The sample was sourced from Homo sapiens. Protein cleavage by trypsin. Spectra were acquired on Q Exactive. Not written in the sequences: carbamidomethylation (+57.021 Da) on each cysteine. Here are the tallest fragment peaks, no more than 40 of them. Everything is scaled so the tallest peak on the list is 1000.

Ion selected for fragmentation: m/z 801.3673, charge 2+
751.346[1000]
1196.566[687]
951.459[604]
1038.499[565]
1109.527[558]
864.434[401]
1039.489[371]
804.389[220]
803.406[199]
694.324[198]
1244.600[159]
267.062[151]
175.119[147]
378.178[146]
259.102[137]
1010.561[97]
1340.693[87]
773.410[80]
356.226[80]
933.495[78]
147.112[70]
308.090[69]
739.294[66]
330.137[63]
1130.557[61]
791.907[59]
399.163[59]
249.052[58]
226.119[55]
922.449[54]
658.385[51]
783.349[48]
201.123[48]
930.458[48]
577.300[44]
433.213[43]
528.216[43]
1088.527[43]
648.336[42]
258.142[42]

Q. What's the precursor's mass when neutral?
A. 1600.720 Da [(m/z − 1.00728) × 2].

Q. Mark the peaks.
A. y1 = 175.12, y5 = 433.21, y8 = 694.32, y9 = 751.35, y10 = 864.43, y11 = 951.46, y12 = 1038.50, y13 = 1109.53, y14 = 1196.57, b4 = 259.10, internal SL = 201.12, internal SLG = 258.14

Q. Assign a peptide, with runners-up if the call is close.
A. SGGGFSASSLGGGFGGGSR (almost certain, 99%)

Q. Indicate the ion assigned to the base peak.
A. That peak, m/z 751.346, is y9: the last 9 residues (GGGFGGGSR), charge 1+.

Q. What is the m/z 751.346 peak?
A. m/z 751.346 is due to y9, that is, the last 9 residues (GGGFGGGSR), charge 1+.